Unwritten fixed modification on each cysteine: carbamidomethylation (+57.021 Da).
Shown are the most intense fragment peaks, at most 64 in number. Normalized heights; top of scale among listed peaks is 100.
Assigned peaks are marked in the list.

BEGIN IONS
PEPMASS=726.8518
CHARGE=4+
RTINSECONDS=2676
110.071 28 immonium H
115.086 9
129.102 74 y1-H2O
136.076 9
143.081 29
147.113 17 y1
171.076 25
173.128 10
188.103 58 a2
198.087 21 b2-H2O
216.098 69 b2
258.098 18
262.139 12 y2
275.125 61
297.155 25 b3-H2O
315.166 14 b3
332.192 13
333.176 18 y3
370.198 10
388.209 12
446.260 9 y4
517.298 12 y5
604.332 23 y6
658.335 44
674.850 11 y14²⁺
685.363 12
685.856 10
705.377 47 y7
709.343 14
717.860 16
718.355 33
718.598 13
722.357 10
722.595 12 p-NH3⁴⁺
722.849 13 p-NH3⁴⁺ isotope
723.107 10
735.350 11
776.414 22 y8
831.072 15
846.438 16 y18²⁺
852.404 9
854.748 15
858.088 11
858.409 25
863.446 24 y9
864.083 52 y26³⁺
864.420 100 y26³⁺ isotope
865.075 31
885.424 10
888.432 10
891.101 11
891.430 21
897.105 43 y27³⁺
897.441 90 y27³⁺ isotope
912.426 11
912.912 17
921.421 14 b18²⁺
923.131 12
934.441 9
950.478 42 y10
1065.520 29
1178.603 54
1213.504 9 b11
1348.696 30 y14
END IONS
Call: NTVSSDHQENTGSAKPSTISSATSAIADK [firm]
Backbone bonds with an ion: 15 of 28 | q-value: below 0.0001 | Neutral mass: 2903.378 Da | Order not fixed by the main ion series: N1-T2, S4-T11, G12-K15, P16-T18
Probable co-eluting peptide: HHLAEAAEYVGQK, charge 2, m/z 726.86; its peaks: b2 275.125, y3 332.192, b3 388.209, y10 1065.520, y11 1178.603

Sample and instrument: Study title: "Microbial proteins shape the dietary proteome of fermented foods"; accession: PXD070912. Sample details: material: tempeh; extract: SDS lysate, S-Trap tryptic peptides. Digestion: trypsin. Tandem mass spectra were obtained on Orbitrap Exploris 480 by means of HCD fragmentation.